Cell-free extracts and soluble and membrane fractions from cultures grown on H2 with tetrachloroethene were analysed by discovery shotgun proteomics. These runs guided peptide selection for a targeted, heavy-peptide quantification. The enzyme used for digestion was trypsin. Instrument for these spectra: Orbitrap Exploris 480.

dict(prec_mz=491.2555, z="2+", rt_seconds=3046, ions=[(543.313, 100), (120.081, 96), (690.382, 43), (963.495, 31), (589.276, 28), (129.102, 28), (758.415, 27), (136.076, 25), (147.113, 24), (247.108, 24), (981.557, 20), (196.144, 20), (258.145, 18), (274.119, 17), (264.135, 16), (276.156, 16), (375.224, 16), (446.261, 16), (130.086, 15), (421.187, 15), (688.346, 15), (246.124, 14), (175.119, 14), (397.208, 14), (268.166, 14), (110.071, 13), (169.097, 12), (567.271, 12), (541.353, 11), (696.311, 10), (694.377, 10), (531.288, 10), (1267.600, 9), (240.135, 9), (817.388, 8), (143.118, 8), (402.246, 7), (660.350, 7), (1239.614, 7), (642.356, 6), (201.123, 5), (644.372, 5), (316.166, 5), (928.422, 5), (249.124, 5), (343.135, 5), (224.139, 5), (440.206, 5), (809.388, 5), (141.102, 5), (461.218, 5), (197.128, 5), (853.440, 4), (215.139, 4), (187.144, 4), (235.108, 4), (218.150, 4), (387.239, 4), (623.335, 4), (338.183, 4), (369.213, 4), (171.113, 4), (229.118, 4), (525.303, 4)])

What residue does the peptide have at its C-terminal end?
Lysine [K].

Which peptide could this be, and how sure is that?
#1 QYFPAVEK, 99%

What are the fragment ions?
147.113: y1; 276.156: y2; 375.224: y3; 446.261: y4; 543.313: y5; 690.382: y6; 853.440: y7; 129.102: y1-H2O; 130.086: y1-NH3; 258.145: y2-H2O; 525.303: y5-H2O; 274.119: b2-H2O; 421.187: b3-H2O; 589.276: b5-H2O; 688.346: b6-H2O; 817.388: b7-H2O; 264.135: a2; 141.102: internal PA-CO; 143.118: internal AV-CO; 169.097: internal PA; 171.113: internal AV; 201.123: internal VE-CO; 229.118: internal VE; 268.166: internal PAV; 316.166: internal FPA; 397.208: internal PAVE; 120.081: Imm-F; 136.076: Imm-Y

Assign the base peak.
m/z 543.313 is assigned as y5, that is, the last 5 residues (PAVEK), charge 1+.

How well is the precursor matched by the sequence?
Using the theoretical m/z of 491.2556, one obtains an error of -0.3 ppm.

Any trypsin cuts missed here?
No, none.

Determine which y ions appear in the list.
y1, y2, y3, y4, y5, y6 and y7.